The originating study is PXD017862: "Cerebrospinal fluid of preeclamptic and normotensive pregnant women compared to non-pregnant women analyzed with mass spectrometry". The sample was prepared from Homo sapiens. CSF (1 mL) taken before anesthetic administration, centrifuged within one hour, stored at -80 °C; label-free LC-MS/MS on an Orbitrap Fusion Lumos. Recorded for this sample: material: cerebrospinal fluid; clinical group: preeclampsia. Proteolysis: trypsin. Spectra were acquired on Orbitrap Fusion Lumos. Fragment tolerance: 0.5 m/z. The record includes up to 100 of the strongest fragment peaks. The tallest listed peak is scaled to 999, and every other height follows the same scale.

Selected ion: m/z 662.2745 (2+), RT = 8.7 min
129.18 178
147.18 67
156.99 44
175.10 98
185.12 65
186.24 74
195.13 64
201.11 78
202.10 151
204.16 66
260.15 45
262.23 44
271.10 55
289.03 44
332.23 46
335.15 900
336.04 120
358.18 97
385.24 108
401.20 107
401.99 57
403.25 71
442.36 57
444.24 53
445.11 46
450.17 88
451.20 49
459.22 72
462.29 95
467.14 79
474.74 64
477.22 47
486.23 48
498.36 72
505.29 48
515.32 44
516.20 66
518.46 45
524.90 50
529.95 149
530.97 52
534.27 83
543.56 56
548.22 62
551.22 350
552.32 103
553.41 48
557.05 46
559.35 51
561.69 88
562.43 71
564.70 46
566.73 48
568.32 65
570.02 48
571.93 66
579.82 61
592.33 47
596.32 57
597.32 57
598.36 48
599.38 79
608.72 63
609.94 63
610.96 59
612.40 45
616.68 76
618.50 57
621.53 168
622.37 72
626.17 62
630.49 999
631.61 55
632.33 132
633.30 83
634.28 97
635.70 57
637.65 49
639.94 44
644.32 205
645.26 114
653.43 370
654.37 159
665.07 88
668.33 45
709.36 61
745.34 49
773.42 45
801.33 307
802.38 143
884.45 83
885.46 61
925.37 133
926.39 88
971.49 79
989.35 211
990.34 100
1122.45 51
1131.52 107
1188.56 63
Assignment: SNSSM(ox)HITDC(cam)R
Chance of being right: 99%
Competing matches: none close
Chemical formula: C49H82N18O21S2
Explained intensity: 35%
Bond coverage: 8 of 10
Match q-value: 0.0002
Measured neutral mass: 1322.534 Da
Peak identities: 335.15 y2, 653.43 parent-H2O^2, 551.22 y4, 801.33 y6, 989.35 b9, 202.10 b2, 802.38 y6 isotope, 401.20 y6^2, 552.32 y4 isotope, 990.34 b9 isotope, 175.10 y1, 358.18 b4-H2O, 561.69 y9^2, 450.17 y3, 534.27 y4-NH3, 185.12 b2-NH3, 474.74 y7^2, 271.10 b3-H2O, 1122.45 y9, 745.34 a7, 773.42 b7, 289.03 b3